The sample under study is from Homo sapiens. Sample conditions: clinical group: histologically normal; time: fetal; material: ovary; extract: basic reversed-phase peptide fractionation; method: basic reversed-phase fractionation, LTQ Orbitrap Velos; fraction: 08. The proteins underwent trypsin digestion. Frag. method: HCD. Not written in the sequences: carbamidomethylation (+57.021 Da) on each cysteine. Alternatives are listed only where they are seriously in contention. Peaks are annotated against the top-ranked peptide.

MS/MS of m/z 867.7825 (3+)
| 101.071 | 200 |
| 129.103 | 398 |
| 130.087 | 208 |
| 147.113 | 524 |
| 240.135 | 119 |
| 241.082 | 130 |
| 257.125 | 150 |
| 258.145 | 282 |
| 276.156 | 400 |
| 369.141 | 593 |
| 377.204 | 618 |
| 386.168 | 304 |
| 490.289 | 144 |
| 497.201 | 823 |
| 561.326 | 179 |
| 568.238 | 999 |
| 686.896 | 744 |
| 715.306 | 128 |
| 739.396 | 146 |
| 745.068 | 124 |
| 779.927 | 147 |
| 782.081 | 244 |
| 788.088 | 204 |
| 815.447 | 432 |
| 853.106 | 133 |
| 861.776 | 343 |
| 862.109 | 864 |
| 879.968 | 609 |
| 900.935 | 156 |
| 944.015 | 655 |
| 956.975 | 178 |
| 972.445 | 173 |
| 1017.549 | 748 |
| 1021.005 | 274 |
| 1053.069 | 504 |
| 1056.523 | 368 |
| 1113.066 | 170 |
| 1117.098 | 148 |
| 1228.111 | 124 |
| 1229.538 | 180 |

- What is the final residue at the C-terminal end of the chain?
  K = lysine.

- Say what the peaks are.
  imm Q 101.071
y1-H2O 129.103
y1-NH3 130.087
y1 147.113
b2 241.082
internal QQ 257.125
y2-H2O 258.145
y2 276.156
b3 369.141
y3 377.204
internal EQQ 386.168
y4 490.289
b4 497.201
y5 561.326
b5 568.238
y12²⁺ 686.896
b6 715.306
y20³⁺ 745.068
y14²⁺ 779.927
y15²⁺ 815.447
precursor-H2O³⁺ 861.776
precursor-NH3³⁺ 862.109
y16²⁺ 879.968
y17²⁺ 944.015
b17²⁺ 956.975
b8 972.445
y18²⁺ 1017.549
b18²⁺ 1021.005
y19²⁺ 1053.069
b19²⁺ 1056.523
b20²⁺ 1113.066
y20²⁺ 1117.098
b22²⁺ 1228.111
b11 1229.538

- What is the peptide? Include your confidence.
  1. [Gln->pyro-Glu]-QEQQAFKEAADTERLALQALTEK - 99%